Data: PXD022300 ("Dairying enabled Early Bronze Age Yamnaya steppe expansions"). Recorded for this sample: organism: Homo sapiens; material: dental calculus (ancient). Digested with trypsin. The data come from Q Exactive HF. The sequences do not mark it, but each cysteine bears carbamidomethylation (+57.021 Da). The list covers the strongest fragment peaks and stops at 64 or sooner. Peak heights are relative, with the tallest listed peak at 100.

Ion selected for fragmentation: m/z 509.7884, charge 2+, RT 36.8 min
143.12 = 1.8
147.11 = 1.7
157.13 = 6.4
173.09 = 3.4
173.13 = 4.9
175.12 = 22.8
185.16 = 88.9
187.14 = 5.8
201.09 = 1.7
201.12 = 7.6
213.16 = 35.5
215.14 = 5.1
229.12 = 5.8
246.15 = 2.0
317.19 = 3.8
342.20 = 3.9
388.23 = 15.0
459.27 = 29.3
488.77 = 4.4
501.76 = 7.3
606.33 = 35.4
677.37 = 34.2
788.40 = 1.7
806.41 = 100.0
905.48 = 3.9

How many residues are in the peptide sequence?
10 amino acid residues.

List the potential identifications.
IVEAFAAAAR
Assignment confidence: 0.99

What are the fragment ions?
internal EA-CO = 173.09; y1+ = 175.12; a2+ = 185.16; internal EA = 201.09; internal VE-CO = 201.12; b2+ = 213.16; internal VE = 229.12; y2+ = 246.15; y3+ = 317.19; b3+ = 342.20; y4+ = 388.23; y5+ = 459.27; y6+ = 606.33; y7+ = 677.37; y8-H2O+ = 788.40; y8+ = 806.41; y9+ = 905.48

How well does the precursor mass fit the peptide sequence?
m/z calculated: 509.7876. Resulting error: +1.5 ppm.

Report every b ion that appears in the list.
b2 and b3.

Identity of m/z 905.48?
m/z 905.48 is assigned as y9+, that is, the last 9 residues (VEAFAAAAR), charge 1+.